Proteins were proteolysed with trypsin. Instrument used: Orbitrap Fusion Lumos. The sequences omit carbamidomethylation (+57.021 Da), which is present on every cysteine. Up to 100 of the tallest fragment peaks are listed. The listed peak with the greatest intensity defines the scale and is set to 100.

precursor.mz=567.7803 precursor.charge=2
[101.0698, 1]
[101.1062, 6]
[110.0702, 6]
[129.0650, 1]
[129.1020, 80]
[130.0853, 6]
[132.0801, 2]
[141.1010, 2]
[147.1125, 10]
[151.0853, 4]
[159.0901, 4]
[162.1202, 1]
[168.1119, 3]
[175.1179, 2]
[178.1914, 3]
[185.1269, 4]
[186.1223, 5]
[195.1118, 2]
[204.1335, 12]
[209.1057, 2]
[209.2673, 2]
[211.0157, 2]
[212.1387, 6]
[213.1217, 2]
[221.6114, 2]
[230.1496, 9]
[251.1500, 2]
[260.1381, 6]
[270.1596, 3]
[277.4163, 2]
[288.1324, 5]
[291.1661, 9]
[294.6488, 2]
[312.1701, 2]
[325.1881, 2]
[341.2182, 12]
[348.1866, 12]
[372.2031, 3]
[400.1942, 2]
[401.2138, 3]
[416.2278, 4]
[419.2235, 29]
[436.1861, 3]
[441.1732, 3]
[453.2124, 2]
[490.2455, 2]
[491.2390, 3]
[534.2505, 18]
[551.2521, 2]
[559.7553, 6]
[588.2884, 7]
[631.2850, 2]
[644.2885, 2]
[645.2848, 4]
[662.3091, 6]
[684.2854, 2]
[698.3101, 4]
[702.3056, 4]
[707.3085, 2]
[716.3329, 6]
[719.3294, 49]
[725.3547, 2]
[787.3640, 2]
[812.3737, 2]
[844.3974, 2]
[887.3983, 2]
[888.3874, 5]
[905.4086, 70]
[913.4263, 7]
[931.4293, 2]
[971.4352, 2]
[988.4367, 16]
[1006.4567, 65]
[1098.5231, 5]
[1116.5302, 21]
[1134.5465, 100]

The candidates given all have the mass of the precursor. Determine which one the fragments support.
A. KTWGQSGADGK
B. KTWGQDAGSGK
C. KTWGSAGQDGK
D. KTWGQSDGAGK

The answer is B. Matched b and y ions by option: 12 for A, 18 for B, 11 for C and 12 for D.

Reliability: very high
Interpreted peaks:
101.0698: immonium Q
101.1062: a1
129.0650: int AG
129.1020: y1-H2O
130.0853: y1-NH3
147.1125: y1
159.0901: immonium W
186.1223: y2-H2O
204.1335: y2
212.1387: b2-H2O
213.1217: b2-NH3
230.1496: b2
260.1381: int TW-CO
288.1324: int TW
291.1661: y3
348.1866: y4
401.2138: y5-H2O
416.2278: b3
419.2235: y5
453.2124: y9²⁺
534.2505: y6
645.2848: y7-NH3
662.3091: y7
702.3056: y8-NH3
716.3329: b6
719.3294: y8
787.3640: b7
844.3974: b8
887.3983: y9-H2O
888.3874: y9-NH3
905.4086: y9
931.4293: b9
988.4367: b10
1006.4567: y10
1134.5465: precursor